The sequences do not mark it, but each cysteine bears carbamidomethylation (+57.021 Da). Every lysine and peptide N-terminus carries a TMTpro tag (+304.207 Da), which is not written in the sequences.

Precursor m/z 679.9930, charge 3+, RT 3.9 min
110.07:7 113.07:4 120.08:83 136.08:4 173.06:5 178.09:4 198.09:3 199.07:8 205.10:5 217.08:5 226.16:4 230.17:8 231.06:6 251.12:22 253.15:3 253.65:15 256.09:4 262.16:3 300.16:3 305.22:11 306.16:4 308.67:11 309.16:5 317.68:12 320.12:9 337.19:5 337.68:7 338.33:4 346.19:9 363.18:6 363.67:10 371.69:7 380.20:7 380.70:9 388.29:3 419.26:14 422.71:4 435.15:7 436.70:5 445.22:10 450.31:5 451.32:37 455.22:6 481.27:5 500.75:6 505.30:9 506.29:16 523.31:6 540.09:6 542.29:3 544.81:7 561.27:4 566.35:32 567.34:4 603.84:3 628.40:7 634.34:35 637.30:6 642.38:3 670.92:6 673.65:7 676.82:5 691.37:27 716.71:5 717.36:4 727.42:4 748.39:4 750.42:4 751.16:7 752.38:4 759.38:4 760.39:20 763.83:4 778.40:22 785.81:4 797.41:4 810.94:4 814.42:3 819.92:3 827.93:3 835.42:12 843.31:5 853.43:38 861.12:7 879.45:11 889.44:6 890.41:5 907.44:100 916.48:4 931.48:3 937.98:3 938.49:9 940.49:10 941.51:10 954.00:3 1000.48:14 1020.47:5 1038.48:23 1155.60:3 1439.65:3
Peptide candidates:
#1 NSQGSEMFGDDDK (prob. 99%)
Modified residues: only the fixed ones
Share of listed intensity explained: 58%
Protein match: Desmoplakin (DSP, P15924)
Location: 593-605
Observed mass: 2036.957 Da
Stretches of unproven order: G9-D11
Explained peaks:
451.32	y1
226.16	y1^2+
566.35	y2
853.43	y5
1000.48	y6
500.75	y6^2+
419.26	b1
506.29	b2
634.34	b3
691.37	b4
778.40	b5
907.44	b6
1038.48	b7
835.42	y5-18
760.39	b5-18
889.44	b6-18
890.41	b6-17
1020.47	b7-18
879.45	a6
173.06	internal GD
199.07	internal SE-18
205.10	internal FG
217.08	internal SE
231.06	internal DD
320.12	internal FGD
435.15	internal FGDD
120.08	immonium F
305.22	intact tag

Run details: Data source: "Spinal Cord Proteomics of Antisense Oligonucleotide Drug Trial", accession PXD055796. Source species: Homo sapiens. The sample: run type: fraction series; material: spinal cord tissue; extract: high-pH reversed-phase peptide fraction; fraction: 43. Digestion of the proteins employed trypsin. Measured on Orbitrap Astral (HCD).